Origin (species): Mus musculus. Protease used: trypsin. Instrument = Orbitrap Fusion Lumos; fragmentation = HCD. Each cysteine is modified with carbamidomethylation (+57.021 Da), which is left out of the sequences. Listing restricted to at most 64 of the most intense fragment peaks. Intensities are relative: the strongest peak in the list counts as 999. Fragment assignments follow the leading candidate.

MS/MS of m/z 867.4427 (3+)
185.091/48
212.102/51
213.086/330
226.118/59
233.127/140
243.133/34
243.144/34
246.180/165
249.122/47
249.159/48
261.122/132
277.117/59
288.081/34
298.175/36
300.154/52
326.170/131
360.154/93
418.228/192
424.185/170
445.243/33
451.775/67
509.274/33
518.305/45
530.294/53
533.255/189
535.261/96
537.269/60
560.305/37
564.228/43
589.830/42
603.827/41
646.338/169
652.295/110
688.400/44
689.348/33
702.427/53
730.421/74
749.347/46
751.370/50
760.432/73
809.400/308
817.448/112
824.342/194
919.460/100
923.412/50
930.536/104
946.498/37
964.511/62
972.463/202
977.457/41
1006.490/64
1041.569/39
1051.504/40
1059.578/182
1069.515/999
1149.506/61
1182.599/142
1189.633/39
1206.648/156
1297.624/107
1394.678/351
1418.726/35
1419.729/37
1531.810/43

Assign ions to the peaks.
ion	m/z
y2	246.180
y4	418.228
y5	533.255
y6	646.338
y7	809.400
y8	972.463
y9	1069.515
y9(2+)	535.261
y10	1182.599
y11	1297.624
y12	1394.678
b2	243.144
b4	518.305
b6	760.432
b7	817.448
b8	930.536
b9	1059.578
b9(2+)	530.294
b10	1206.648
b10(2+)	603.827
b12	1418.726
b13	1531.810
y9-18	1051.504
b2-17	226.118
b9-18	1041.569
int PN(deam)-28	185.091
int PN(deam)	213.086
int PY-28	233.127
int EL	243.133
int FE-28	249.122
int PY	261.122
int FE	277.117
int DGD	288.081
int ELG	300.154
int PN(deam)L	326.170
int FPN(deam)	360.154
int PYY	424.185
int LPYY	537.269
int PYYID	652.295
int PN(deam)LPYY	749.347
b12+i	1419.729

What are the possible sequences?
NKKFELGLEFPN(deam)LPYYIDGDVK (0.99)

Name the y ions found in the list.
y2, y4, y5, y6, y7, y8, y9, y10, y11 and y12.

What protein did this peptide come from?
Glutathione S-transferase class-mu 26 kDa isozyme (P08515, Schistosoma japonicum), residues 43 to 64.